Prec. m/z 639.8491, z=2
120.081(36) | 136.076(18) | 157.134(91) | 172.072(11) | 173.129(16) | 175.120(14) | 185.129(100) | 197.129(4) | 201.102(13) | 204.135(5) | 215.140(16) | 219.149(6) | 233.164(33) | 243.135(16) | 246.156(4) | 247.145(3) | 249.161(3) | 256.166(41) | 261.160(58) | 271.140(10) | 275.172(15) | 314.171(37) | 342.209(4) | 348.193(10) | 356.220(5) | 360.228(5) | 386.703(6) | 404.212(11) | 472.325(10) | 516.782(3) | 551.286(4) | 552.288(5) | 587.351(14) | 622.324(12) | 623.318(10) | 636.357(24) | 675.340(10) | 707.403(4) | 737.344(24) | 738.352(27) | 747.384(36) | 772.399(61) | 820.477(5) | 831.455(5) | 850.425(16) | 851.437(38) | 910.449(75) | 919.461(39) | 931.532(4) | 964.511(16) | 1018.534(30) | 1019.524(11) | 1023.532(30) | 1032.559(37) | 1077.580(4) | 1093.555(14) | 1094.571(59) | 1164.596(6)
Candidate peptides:
#1 AIALYC[Carbamidomethyl]DLIAR (confidence 0.99)
Mods: carbamidomethylation on C6
Elemental formula: C57H95N15O16S
Monoisotopic mass: 1277.6802 Da
Precursor error: +2.7 ppm
Cleavages seen: 8 of 10
Precursor neutral mass: 1277.684 Da
Order not fixed by the main ion series: A1-I2
Fragment assignments:
y_1 175.12
y_2 246.16
y_4 472.33
y_5 587.35
y_6 747.38
y_7 910.45
y_8 1023.53
y_9 1094.57
b_2 185.13
b_3 256.17
a_2 157.13
internal-ALY 348.19
immonium Y 136.08
Apparently also in the isolation window: IFVFPANLSDR/2 at m/z 639.85, with b_2 261.16, b_3 360.23, y_6 675.34, y_7 772.40, y_8 919.46, y_9 1018.53

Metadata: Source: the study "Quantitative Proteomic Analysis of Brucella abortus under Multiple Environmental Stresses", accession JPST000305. The biological material was derived from Brucella abortus. Conditions of this sample: strain: 104-M; material: cells. The peptides result from digestion with trypsin. Note that the instrument was Q Exactive.